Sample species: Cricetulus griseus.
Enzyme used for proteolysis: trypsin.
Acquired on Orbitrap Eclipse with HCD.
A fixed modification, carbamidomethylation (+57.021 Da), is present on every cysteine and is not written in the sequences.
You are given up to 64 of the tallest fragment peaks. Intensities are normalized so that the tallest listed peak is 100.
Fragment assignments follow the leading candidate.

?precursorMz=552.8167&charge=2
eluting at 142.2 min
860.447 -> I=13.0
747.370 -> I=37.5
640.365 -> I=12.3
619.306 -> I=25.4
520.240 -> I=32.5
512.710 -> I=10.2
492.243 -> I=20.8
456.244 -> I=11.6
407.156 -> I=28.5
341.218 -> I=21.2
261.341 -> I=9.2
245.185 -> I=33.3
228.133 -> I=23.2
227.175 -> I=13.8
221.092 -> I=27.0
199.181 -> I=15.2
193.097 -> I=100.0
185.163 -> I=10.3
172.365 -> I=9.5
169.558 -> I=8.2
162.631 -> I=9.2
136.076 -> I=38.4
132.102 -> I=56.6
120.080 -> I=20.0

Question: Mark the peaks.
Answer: y1 +L = 132.10, y2 +L = 245.19, b2 +GY = 221.09, b4 +AD = 407.16, b5 +I = 520.24, b6 +V = 619.31, b7 +Q = 747.37, b8 +L = 860.45, y2-H2O = 227.18, a2 = 193.10, a5 = 492.24, int(VQ) = 228.13, int(IVQ) = 341.22, int(DIVQ) = 456.24, imm(Y) = 136.08

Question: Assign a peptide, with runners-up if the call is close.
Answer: GYADIVQLLL (very strong, 99%)

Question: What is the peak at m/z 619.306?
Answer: At m/z 619.306: b6, corresponding to the first 6 residues (GYADIV), charge 1+.

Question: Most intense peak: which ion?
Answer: m/z 193.097 is labelled a2, which refers to the first 2 residues (GY), charge 1+, minus CO.